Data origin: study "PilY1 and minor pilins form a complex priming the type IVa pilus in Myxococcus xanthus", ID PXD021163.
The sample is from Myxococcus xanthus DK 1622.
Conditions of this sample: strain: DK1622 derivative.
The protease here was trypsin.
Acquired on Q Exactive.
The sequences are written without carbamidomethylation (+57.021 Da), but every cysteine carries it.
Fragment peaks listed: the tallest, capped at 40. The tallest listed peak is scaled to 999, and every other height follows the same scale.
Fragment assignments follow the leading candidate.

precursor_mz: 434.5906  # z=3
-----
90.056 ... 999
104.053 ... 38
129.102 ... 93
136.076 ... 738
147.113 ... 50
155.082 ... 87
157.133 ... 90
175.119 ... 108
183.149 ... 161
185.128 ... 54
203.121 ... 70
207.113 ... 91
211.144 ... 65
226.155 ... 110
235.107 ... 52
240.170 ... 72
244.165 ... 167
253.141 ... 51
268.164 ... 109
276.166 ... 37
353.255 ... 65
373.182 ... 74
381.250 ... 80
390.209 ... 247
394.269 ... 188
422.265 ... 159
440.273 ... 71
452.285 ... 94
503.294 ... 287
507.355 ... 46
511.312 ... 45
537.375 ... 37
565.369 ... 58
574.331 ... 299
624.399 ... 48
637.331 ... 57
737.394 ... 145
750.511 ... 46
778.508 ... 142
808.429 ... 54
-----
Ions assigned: Imm-Y = 136.08, y5 = 574.33, y4 = 503.29, y3 = 390.21, internal PI-CO = 183.15, y6 = 737.39, b3 = 268.16, y1 = 175.12, internal AY-CO = 207.11, internal LA-CO = 157.13, internal GP = 155.08, b4 = 381.25, y3-NH3 = 373.18, a3 = 240.17, internal PI = 211.14, a4 = 353.26, b6 = 565.37, y7 = 808.43, internal LA = 185.13, internal AY = 235.11, y2 = 276.17, a6 = 537.38
Possible identities:
1) IGPILAYALNTR	confident
Modifications: none
Chemical formula: C60H100N16O16
Precursor error: -0.3 ppm
Matched intensity: 55%
Bond coverage: 9 of 11
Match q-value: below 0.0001
Protein: Alginate export domain-containing protein (MXAN_3830, Q1D5R1)
Species: Myxococcus xanthus
Observed mass: 1300.750 Da
Residues whose order the peaks leave open: I1-P3